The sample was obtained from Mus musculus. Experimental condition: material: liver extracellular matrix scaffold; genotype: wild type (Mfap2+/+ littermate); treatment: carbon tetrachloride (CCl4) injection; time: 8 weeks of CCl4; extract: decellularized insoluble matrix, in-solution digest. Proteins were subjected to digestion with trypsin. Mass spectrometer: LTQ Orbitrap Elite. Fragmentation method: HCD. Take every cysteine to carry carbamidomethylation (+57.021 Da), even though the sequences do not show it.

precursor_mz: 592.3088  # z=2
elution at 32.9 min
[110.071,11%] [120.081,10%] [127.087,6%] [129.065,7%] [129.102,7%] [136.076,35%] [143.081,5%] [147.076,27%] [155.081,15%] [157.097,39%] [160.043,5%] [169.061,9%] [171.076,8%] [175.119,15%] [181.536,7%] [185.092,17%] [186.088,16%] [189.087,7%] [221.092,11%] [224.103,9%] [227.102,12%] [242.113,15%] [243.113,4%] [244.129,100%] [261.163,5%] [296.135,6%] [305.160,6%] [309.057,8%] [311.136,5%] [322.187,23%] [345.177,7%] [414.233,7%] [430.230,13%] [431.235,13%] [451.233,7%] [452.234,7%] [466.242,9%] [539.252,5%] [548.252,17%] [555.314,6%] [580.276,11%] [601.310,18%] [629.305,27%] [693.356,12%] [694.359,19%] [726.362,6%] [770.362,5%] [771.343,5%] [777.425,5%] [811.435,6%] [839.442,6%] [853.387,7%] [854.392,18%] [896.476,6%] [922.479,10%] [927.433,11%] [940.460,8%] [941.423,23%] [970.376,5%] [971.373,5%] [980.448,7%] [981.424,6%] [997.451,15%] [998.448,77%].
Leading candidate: YGLSAHPITPQ (confidence 0.99)
Mods: none | Elemental formula: C54H82N14O16 | Calculated monoisotopic mass: 1182.6033 Da | Precursor error: -0.2 ppm | Bonds covered: 6 of 10 | Protein: Sterol carrier protein 2 (Scp2, P32020) | Organism: Mus musculus | Precursor neutral mass: 1182.603 Da | Residues the ladder does not order: Y1-G2, L3-H6
Fragment matches: 244.13 (y(2)), 136.08 (imm(Y)), 629.31 (b(6)), 147.08 (y(1)), 601.31 (a(6)), 227.10 (y(2)-17), 110.07 (imm(H)), 221.09 (b(2)), 922.48 (b(9)-18), 129.07 (y(1)-18), 345.18 (y(3)), 296.14 (internal SAH), 839.44 (b(8)), 555.31 (y(5)), 726.36 (b(7))